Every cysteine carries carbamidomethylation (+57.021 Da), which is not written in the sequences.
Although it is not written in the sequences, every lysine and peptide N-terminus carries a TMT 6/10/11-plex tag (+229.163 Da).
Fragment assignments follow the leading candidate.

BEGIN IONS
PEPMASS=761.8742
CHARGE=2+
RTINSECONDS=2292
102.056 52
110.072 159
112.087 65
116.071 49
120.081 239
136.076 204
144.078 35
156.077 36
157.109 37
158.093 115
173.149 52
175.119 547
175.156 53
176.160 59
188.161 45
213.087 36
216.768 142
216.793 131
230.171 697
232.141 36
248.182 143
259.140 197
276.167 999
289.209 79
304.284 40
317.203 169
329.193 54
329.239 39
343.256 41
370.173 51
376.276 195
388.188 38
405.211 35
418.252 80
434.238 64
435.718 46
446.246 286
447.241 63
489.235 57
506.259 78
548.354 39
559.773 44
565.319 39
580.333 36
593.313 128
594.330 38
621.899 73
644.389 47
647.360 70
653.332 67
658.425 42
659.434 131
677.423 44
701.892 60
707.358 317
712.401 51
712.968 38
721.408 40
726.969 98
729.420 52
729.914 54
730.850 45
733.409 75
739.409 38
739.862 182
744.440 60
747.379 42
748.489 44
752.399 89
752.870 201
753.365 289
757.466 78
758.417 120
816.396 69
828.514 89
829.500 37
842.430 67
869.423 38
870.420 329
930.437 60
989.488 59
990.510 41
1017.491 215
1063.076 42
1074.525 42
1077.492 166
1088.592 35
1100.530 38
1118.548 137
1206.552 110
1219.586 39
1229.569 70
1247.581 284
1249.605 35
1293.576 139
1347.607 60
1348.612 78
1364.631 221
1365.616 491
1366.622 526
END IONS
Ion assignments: [(175.119, "y1 +R"), (276.167, "y2 +T"), (405.211, "y3 +E"), (506.259, "y4 +T"), (653.332, "y5 +F"), (816.396, "y6 +Y"), (930.437, "y7 +N"), (1077.492, "y8 +F"), (1206.552, "y9 +E"), (317.203, "b1 +S"), (446.246, "b2 +E"), (593.313, "b3 +F"), (707.358, "b4 +N"), (870.420, "b5 +Y"), (1017.491, "b6 +F"), (1118.548, "b7 +T"), (1247.581, "b8 +E"), (1348.612, "b9 +T"), (157.109, "y1-H2O"), (158.093, "y1-NH3"), (259.140, "y2-NH3"), (388.188, "y3-NH3"), (489.235, "y4-NH3"), (1100.530, "b7-H2O"), (1229.569, "b8-H2O"), (289.209, "a1"), (418.252, "a2"), (565.319, "a3"), (842.430, "a5"), (1219.586, "a8"), (752.870, "precursor-H2O(2+)"), (753.365, "precursor-NH3(2+)"), (102.056, "E immonium"), (112.087, "R-NH3 immonium"), (120.081, "F immonium"), (136.076, "Y immonium"), (230.171, "whole tag")]
Candidate: SEFNYFTETR
Probability: 0.99
Molecular formula: C66[13C]4H100N15[15N]O22
Backbone bonds with an ion: 9 of 9
Protein: RCG47199 (rCG_47199, A6I0J0)
Protein positions: 64-73
Measured neutral mass: 1521.734 Da

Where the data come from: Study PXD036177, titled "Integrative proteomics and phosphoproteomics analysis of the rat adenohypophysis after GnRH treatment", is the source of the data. In terms of species, the sample is from Rattus norvegicus. The sample: material: adenohypophysis; multiplexed conditions: negative control and GnRH (gonadorelin) treated. Protease used: trypsin. Setup: Q Exactive HF, HCD.